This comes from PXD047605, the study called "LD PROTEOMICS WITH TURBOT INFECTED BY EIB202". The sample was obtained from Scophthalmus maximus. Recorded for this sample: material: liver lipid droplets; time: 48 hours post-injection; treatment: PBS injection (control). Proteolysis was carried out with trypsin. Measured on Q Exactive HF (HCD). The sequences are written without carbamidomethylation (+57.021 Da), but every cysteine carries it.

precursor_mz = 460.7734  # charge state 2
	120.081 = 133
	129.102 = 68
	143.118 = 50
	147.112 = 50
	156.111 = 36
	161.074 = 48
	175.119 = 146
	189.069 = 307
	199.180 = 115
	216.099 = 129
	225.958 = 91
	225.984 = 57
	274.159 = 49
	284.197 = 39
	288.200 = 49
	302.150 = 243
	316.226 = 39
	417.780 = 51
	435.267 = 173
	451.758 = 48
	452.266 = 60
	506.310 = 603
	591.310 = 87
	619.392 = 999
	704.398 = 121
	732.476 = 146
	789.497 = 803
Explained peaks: y1 (175.119), y2 (288.200), y3 (435.267), y4 (506.310), y5 (619.392), y6 (732.476), y7 (789.497), b2 (189.069), b3 (302.150), a2 (161.074), a3 (274.159), precursor-NH3++ (452.266), int GIL (284.197), immonium F (120.081)
Possible sequences:
#1 MGILAFLR, firm
Modified residues: none
Molecular formula: C43H73N11O9S
Calculated mass: 919.5313 Da
Precursor error: +1.0 ppm
Measured neutral mass: 919.532 Da
Residues the ladder does not order: none